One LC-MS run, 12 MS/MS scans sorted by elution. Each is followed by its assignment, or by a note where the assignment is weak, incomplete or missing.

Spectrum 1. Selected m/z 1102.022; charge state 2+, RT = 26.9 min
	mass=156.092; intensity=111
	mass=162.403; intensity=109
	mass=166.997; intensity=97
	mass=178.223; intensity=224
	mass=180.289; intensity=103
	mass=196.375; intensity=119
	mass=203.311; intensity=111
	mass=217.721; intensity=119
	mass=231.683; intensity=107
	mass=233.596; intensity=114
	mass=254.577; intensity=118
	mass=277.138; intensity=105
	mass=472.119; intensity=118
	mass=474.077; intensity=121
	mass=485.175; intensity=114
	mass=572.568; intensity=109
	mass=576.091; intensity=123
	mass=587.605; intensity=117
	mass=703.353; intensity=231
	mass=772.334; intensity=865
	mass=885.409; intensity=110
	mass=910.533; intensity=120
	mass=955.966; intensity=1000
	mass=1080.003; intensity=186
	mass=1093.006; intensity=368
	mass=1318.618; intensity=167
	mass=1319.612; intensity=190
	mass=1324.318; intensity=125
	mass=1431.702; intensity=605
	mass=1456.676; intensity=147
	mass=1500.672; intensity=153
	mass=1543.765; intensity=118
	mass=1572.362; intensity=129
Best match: YEHRADLPC[Carbamidomethyl]GSTIGPMTAAR
Posterior probability: 60%
Matched peaks:
703.353	y7
772.334	b6
885.409	b7
955.966	y18 2+
1093.006	p-H2O 2+
1318.618	y13
1319.612	y13 iso1
1431.702	y14
1500.672	b13

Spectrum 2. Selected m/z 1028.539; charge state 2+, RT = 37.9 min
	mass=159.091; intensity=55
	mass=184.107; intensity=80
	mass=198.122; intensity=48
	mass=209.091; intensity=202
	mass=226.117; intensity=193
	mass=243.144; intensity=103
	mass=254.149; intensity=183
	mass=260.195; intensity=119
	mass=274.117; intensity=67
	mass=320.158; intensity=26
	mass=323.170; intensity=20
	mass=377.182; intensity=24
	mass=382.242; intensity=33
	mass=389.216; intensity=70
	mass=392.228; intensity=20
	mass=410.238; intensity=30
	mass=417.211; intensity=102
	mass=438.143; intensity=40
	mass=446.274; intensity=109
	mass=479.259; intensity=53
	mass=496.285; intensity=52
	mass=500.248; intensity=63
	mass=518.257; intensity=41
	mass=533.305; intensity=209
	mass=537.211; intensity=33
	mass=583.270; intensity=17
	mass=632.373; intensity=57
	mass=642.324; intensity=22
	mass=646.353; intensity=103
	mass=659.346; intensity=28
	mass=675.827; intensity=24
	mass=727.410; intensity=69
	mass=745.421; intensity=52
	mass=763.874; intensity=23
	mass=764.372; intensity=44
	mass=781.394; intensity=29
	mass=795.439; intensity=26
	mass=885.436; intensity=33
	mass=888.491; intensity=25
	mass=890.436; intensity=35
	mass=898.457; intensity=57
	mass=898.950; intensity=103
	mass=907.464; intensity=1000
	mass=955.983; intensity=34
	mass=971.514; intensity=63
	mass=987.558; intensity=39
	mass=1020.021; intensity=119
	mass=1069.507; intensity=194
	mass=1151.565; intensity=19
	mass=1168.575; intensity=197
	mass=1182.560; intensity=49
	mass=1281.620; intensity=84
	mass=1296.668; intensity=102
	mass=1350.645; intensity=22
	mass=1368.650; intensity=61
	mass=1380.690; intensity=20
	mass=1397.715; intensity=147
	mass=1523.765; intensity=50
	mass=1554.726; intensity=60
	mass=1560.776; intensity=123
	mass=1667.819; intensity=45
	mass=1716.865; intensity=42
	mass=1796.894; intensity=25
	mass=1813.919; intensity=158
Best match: NKPGVYTKVC[Carbamidomethyl]NYVSWIK
Posterior probability: 99%
Matched peaks:
159.091	W immonium
226.117	b2-NH3
243.144	b2
254.149	int(PGV)
260.195	y2
274.117	int(SW)
320.158	int(GVY)
323.170	b3-NH3
377.182	int(NYV)
382.242	int(KPGV)
417.211	int(PGVY)
438.143	int(C[Carbamidomethyl]NY)
446.274	y3
479.259	b5-NH3
496.285	b5
518.257	int(PGVYT)
533.305	y4
537.211	int(VC[Carbamidomethyl]NY)
632.373	y5
642.324	b6-NH3
646.353	int(PGVYTK)
659.346	b6
795.439	y6
888.491	b8
898.457	y15-H2O 2+
907.464	y15 2+
971.514	y16 2+
987.558	b9
1020.021	p-NH3 2+
1069.507	y8
1168.575	y9
1296.668	y10
1380.690	y11-NH3
1397.715	y11
1523.765	b13
1560.776	y12
1716.865	y14
1813.919	y15

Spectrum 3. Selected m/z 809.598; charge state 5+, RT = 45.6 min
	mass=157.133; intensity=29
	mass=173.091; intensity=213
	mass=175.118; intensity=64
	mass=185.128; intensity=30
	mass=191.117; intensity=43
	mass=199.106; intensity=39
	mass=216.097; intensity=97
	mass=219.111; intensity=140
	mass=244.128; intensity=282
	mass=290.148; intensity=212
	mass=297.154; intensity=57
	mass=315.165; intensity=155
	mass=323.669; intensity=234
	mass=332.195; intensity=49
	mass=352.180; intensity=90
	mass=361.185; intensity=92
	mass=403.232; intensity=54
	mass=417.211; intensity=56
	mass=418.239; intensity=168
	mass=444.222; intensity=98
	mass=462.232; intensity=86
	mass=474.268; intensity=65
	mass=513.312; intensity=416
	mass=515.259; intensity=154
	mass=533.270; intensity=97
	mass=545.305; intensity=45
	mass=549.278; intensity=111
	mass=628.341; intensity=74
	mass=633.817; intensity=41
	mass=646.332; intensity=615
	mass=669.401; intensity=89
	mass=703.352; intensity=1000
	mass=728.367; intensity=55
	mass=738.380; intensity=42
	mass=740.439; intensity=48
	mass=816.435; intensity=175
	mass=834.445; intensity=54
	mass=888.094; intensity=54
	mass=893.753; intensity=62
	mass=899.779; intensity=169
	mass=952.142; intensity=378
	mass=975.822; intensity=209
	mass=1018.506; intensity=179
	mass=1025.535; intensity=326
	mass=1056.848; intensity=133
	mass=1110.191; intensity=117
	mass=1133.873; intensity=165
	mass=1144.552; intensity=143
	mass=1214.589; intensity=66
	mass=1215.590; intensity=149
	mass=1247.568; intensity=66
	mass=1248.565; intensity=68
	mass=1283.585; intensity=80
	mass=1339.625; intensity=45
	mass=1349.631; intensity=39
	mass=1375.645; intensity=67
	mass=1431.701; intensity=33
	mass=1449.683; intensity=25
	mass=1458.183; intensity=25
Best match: TAAAFALAC[Carbamidomethyl]DQAGVPLQRYEHRADLPC[Carbamidomethyl]GSTIGPMTAAR
Posterior probability: 90%
Matched peaks:
157.133	int(AL-CO)
173.091	b2
175.118	y1
185.128	int(AL)
191.117	int(AF-CO)
219.111	int(AF)
244.128	b3
290.148	int(AAF)
297.154	b4-H2O
315.165	b4
323.669	y6 2+
332.195	int(FAL)
352.180	y7 2+
361.185	int(AAAF)
403.232	int(AFAL)
418.239	y4
444.222	b5-H2O
462.232	b5
515.259	b6-H2O
533.270	b6
549.278	y5
628.341	b7-H2O
646.332	y6
703.352	y7
816.435	y8
899.779	y24 3+
1248.565	b13
1431.701	y14

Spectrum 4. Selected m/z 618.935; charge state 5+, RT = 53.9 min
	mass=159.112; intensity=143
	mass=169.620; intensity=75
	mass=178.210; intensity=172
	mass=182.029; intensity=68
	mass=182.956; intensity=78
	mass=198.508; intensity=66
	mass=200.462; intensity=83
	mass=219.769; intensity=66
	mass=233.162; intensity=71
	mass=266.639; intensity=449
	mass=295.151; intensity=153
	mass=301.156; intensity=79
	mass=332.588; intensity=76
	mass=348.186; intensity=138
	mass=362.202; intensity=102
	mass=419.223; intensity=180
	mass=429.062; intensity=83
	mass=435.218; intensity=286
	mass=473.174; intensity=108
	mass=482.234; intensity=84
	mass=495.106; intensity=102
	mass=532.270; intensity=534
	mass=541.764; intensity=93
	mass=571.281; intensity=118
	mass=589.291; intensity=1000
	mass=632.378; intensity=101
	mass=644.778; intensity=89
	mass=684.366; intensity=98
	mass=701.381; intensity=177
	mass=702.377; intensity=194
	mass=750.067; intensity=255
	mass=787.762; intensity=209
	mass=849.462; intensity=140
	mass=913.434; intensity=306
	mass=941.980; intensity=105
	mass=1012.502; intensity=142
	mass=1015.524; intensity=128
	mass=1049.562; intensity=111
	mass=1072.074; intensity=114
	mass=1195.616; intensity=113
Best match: SSARPALDDVSLKIDKGEFVFLIGPSGSGK
Posterior probability: 90%
Matched peaks:
266.639	y6 2+
295.151	y7 2+
348.186	y4
435.218	y5
482.234	b5-NH3
532.270	y6
571.281	y7-H2O
589.291	y7
684.366	y8-H2O
702.377	y8
913.434	b9
1012.502	b10
1015.524	b19 2+

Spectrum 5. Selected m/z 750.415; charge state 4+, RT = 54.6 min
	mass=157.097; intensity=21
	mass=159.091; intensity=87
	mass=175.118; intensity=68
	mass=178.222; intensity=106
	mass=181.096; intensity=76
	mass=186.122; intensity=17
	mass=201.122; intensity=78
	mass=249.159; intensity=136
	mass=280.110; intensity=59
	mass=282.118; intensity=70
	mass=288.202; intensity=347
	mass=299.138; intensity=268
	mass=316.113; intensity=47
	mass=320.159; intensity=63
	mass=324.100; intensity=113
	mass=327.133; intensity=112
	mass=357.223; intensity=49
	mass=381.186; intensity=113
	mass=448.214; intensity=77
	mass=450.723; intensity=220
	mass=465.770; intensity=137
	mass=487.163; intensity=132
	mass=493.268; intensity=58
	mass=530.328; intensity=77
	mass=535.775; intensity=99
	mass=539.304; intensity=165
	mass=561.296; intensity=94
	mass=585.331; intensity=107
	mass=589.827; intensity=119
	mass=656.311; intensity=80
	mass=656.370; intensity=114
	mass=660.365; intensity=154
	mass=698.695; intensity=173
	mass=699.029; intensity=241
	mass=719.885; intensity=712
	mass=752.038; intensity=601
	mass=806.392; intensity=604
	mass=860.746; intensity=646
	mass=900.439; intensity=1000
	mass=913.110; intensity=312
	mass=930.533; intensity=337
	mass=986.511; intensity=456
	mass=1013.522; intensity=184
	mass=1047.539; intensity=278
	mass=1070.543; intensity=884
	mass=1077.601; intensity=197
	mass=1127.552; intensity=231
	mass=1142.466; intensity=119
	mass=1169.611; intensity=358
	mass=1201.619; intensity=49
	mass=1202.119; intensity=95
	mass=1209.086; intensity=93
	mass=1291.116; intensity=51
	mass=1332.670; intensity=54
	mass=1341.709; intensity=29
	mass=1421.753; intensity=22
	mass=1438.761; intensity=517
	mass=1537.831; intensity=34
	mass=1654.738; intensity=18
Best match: KINIKPQVDQWIFDDGKSIIVLSEGR
Posterior probability: 90%
Matched peaks:
159.091	W immonium
175.118	y1
181.096	y3 2+
448.214	y4
561.296	y5
660.365	y6
1201.619	y21 2+
1202.119	y21 2+ iso1

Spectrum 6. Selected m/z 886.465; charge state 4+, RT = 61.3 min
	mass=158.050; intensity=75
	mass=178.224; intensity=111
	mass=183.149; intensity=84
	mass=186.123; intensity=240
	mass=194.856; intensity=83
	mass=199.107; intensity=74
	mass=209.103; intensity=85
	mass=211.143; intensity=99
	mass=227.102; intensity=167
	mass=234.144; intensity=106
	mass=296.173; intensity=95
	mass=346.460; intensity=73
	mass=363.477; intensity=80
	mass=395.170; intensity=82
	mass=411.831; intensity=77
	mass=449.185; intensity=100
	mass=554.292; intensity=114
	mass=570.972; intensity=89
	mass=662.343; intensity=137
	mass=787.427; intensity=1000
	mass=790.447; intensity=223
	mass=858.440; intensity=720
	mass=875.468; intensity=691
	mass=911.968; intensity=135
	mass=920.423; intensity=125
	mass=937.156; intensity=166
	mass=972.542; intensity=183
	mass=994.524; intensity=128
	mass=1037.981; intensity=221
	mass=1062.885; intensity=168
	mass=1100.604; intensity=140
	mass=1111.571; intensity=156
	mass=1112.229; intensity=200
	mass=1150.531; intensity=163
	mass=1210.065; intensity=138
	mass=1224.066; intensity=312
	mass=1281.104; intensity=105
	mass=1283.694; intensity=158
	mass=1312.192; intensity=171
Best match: LPM[Oxidation]GFTAWPPWRPGVLFTGDSLGAGKPASGAGISK
Posterior probability: 90%
Matched peaks:
183.149	a2
211.143	b2
234.144	y2
449.185	int(PM[Oxidation]GF)
787.427	y9
911.968	b16 2+
920.423	b8
937.156	y28 3+
972.542	y11
994.524	y30 3+
1100.604	y13
1111.571	y33 3+
1283.694	y15-NH3
1312.192	y27 2+

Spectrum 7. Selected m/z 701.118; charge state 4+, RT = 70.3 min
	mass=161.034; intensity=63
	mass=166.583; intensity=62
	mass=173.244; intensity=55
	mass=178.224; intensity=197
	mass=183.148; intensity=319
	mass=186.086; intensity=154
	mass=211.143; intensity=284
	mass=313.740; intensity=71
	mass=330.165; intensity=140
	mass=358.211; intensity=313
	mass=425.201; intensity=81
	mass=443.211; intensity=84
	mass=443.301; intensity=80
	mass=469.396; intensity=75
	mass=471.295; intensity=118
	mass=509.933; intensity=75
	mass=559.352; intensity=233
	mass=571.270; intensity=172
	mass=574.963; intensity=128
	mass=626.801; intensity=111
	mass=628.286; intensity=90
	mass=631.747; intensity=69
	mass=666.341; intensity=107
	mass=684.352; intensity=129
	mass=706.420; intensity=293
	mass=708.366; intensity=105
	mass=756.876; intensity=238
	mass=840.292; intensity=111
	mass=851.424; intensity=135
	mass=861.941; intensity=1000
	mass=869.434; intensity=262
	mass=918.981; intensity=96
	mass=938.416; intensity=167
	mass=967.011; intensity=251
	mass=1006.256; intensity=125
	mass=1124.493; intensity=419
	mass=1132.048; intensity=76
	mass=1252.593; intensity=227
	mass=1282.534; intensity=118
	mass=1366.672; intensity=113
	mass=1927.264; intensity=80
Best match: QIAEELGQPLPLFIKWDDAEYGLR
Posterior probability: 90%
Matched peaks:
183.148	int(PL-CO)
186.086	int(GQ)
211.143	int(PL)
358.211	int(PLF)
425.201	b4-NH3
443.211	int(IAEE)
471.295	int(LPLF)
571.270	b5
574.963	y14 3+
626.801	y10 2+
666.341	b6-H2O
684.352	b6
708.366	y6
756.876	y12 2+
851.424	b8-H2O
861.941	y14 2+
869.434	b8
938.416	y8
967.011	y16 2+
1124.493	y9
1252.593	y10

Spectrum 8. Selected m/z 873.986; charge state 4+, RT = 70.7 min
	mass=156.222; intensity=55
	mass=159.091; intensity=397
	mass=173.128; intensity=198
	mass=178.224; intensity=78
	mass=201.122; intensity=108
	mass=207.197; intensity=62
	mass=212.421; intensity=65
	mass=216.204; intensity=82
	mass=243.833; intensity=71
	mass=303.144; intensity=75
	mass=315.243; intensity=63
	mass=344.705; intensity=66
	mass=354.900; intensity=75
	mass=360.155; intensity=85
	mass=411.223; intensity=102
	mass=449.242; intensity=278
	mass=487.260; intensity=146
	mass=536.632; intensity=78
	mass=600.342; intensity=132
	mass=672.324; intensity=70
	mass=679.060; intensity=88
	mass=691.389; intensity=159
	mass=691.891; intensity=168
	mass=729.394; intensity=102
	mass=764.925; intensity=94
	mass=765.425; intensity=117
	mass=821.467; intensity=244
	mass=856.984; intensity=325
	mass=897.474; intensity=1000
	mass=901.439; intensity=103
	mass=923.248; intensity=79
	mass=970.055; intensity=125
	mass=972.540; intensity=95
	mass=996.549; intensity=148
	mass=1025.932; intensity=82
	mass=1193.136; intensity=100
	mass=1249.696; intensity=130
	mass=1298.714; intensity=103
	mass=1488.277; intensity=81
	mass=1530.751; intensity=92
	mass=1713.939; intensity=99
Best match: RLAAMLFGIGTLHFLAPKPFDSIVPAELPGSAR
Posterior probability: 90%
Matched peaks:
173.128	int(SI-CO)
201.122	int(SI)
360.155	int(PFD)
411.223	int(PAEL)
449.242	y9 2+
487.260	y5
600.342	y6
679.060	b19 3+
691.389	b13 2+
691.891	b13 2+ iso1
729.394	y7
764.925	b14 2+
765.425	b14 2+ iso1
821.467	b15 2+
856.984	b16 2+
897.474	y9
996.549	y10
1298.714	b24 2+

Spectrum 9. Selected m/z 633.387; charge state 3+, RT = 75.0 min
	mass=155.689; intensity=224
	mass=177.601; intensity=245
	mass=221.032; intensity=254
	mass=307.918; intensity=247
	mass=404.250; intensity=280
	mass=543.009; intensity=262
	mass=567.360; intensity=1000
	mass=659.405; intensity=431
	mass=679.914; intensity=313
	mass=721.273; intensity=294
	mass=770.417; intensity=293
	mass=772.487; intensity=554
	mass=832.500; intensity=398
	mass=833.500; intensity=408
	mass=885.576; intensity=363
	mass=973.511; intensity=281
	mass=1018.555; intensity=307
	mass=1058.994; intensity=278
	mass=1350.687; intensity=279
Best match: RSIPLPVSYLLAAIGTVK
Posterior probability: 90%
Matched peaks:
404.250	y4
567.360	b5
659.405	y7
772.487	y8
832.500	b8-H2O
833.500	b8-NH3
885.576	y9

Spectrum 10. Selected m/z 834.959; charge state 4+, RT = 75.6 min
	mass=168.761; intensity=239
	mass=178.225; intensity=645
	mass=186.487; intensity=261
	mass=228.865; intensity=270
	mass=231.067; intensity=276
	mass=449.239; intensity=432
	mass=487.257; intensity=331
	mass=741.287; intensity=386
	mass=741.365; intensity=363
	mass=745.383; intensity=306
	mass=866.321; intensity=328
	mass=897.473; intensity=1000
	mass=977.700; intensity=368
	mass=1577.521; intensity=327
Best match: LAAMLFGIGTLHFLAPKPFDSIVPAELPGSAR
Posterior probability: 60%
Matched peaks:
449.239	y9 2+
487.257	y5
897.473	y9

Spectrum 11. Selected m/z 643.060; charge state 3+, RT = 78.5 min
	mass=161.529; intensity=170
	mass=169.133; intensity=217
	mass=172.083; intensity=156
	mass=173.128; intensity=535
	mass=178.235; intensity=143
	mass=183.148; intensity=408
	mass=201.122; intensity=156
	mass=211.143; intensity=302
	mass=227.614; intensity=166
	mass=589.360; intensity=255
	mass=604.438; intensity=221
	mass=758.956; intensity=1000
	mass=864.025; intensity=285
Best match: SIPLPVSYLLAAIGTVKGK
Posterior probability: 60%
Matched peaks:
173.128	a2
183.148	int(IP-CO)
201.122	b2
211.143	int(IP)
589.360	y6
758.956	y15 2+
864.025	y17 2+

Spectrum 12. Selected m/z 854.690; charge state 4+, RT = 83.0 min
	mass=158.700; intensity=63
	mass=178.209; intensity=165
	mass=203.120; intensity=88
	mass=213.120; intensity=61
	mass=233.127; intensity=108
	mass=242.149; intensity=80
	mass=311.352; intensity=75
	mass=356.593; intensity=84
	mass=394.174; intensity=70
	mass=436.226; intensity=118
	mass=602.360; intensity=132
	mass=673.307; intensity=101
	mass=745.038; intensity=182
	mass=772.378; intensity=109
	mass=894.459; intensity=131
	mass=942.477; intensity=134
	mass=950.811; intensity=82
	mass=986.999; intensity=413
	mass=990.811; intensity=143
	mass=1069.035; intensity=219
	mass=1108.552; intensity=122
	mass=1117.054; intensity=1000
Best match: MVAGWQVVALQPYGGAWLNSWLDRDLGISGR
Posterior probability: 60%
Matched peaks:
203.120	a2
242.149	int(LQ)
602.360	y6
673.307	b6
745.038	y20 3+
772.378	b7
894.459	y15 2+
942.477	b9
986.999	y18 2+
1108.552	y20-NH3 2+
1117.054	y20 2+

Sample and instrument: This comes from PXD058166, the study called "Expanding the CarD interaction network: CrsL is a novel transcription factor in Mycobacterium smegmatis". The sample was taken from Mycolicibacterium smegmatis. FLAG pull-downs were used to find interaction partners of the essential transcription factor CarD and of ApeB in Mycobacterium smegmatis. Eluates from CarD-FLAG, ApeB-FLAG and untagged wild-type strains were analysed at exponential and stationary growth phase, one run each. Recorded for this sample: material: cells; genotype: ApeB-FLAG; treatment: anhydrotetracycline induction; dose: 10 ng/mL anhydrotetracycline; time: stationary phase (24 h); medium: Middlebrook 7H9 with 0.2% glycerol and 0.05% Tween 80; extract: anti-FLAG immunoprecipitation eluate. Proteins were digested with trypsin. MS2 spectra: HCD, acquired on Orbitrap Fusion Lumos.